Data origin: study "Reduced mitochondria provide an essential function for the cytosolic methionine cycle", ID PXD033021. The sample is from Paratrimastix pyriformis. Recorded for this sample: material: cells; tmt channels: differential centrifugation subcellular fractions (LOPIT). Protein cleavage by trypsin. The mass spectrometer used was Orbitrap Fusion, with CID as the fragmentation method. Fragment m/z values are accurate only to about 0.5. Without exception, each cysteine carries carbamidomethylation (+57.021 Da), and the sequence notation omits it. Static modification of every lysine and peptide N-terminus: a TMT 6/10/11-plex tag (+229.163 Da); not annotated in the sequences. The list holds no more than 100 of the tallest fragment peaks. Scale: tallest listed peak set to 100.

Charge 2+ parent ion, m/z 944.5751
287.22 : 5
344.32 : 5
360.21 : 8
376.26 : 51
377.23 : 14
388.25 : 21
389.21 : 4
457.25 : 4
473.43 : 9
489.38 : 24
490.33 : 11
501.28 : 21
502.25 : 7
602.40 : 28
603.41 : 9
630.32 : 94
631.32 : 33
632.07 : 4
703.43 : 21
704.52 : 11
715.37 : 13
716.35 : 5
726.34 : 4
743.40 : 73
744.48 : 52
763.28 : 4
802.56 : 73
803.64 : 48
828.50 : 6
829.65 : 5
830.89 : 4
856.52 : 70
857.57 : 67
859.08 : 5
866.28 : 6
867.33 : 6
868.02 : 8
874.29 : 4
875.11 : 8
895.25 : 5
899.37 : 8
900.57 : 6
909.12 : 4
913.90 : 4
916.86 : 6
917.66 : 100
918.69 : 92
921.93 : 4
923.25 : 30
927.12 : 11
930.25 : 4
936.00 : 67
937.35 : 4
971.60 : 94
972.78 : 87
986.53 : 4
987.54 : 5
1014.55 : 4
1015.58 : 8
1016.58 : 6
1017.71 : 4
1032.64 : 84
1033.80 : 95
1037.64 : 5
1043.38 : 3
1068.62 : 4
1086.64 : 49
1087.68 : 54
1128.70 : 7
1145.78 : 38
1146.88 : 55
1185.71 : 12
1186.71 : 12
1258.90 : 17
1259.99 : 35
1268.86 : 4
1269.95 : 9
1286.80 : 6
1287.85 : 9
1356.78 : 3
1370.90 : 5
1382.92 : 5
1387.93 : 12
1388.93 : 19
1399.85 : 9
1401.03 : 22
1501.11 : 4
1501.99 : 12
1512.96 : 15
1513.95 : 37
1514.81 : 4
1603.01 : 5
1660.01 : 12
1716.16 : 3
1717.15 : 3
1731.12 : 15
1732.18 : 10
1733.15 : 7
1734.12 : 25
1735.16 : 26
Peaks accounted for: y1 +K 376.26 | y2 +I 489.38 | y3 +L 602.40 | y4 +T 703.43 | y5 +V 802.56 | y6 +D 917.66 | y7 +N(deam) 1032.64 | y8 +L 1145.78 | y9 +I 1258.90 | y10 +E 1387.93 | b1 +G 287.22 | b2 +T 388.25 | b3 +I 501.28 | b4 +E 630.32 | b5 +I 743.40 | b6 +L 856.52 | b7 +N(deam) 971.60 | b8 +D 1086.64 | b9 +V 1185.71 | b10 +T 1286.80 | b11 +L 1399.85 | b12 +I 1512.96 | y7-H2O 1014.55 | y7-NH3 1015.58 | y8-NH3 1128.70 | y10-NH3 1370.90 | b8-H2O 1068.62 | a2 360.21 | a3 473.43 | a5 715.37 | a6 828.50 | p-H2O 2+ 936.00 | y1 isotope 377.23 | b2 isotope 389.21 | y2 isotope 490.33 | b3 isotope 502.25 | y3 isotope 603.41 | b4 isotope 631.32 | y4 isotope 704.52 | y5 isotope 803.64 | y7-NH3 isotope 1016.58
Best candidate: GTIEILN(deam)DVTLIK (99%)
Mods: deamidation on N7
Chemical formula: C80[13C]8H152N16[15N]2O26
Share of listed intensity explained: 55%
Backbone bonds with an ion: 12 of 12
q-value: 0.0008
Species: Paratrimastix pyriformis